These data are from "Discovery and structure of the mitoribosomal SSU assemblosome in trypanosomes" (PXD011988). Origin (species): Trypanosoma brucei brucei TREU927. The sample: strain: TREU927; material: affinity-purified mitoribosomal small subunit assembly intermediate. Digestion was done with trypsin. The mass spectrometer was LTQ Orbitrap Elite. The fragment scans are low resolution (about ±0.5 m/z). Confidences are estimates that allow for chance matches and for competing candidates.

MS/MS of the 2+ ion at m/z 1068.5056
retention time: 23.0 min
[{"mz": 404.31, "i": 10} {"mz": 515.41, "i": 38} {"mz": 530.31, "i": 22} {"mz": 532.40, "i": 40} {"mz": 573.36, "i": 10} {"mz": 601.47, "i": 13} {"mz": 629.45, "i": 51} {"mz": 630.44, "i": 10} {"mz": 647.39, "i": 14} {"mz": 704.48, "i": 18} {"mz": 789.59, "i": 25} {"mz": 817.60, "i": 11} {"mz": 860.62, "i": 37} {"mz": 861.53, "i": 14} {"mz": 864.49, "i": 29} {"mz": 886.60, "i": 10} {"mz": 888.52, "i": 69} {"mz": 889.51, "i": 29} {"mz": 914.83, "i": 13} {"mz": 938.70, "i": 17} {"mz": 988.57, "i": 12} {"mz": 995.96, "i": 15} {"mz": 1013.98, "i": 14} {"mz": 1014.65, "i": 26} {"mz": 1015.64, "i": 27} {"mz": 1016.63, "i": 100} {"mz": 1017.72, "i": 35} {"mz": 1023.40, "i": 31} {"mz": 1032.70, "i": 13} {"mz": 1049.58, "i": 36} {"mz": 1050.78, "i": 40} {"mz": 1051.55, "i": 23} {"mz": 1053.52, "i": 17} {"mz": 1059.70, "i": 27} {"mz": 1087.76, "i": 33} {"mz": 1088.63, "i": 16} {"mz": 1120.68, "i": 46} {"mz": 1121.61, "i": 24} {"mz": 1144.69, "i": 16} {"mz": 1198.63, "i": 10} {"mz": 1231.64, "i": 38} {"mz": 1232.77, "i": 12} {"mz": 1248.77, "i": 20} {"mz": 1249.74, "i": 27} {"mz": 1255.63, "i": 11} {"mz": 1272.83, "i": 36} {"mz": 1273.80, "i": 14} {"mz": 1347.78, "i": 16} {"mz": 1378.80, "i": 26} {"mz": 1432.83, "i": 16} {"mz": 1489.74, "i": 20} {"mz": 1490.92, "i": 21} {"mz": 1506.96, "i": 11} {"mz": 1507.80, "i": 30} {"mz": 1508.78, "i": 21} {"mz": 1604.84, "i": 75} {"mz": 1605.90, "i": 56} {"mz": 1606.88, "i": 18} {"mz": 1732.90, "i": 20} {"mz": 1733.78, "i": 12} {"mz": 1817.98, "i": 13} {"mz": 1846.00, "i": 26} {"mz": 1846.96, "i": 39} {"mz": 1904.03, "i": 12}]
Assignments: y4 (404.31); y5 (532.40); y6 (647.39); y7 (704.48); y8 (864.49); y10 (1049.58); y11 (1120.68); y12 (1248.77); y13 (1347.78); y14 (1507.80); y15 (1606.88); b4 (530.31); b5 (629.45); b6 (789.59); b7 (888.52); b8 (1016.63); b9 (1087.76); b10 (1144.69); b11 (1272.83); b12 (1432.83); b14 (1604.84); b15 (1732.90); b16 (1846.00); y5-NH3 (515.41); y12-NH3 (1231.64); b11-NH3 (1255.63); a5 (601.47); a8 (988.57); a16 (1817.98); y16²⁺ or a7 (860.62); b13 or y14-H2O (1489.74); b7 isotope (889.51); b8 isotope (1017.72); b9 isotope (1088.63); y11 isotope (1121.61); y12-NH3 isotope (1232.77); b11 isotope (1273.80); y14 isotope (1508.78); b14 isotope (1605.90); b15 isotope (1733.78)
ID: MREIVC[+57.0215]VQAGQC[+57.0215]GN[+0.9840]QIGSK
Reliability: high
Formula: C85H146N28O30S3
Theoretical neutral mass: 2134.9922 Da
Matched intensity: 71%
Cleavages seen: 13 of 18
Protein match: Tubulin beta chain (TB927.1.2330, Q4GYY6)
Location: 1-19
Taxon: Trypanosoma brucei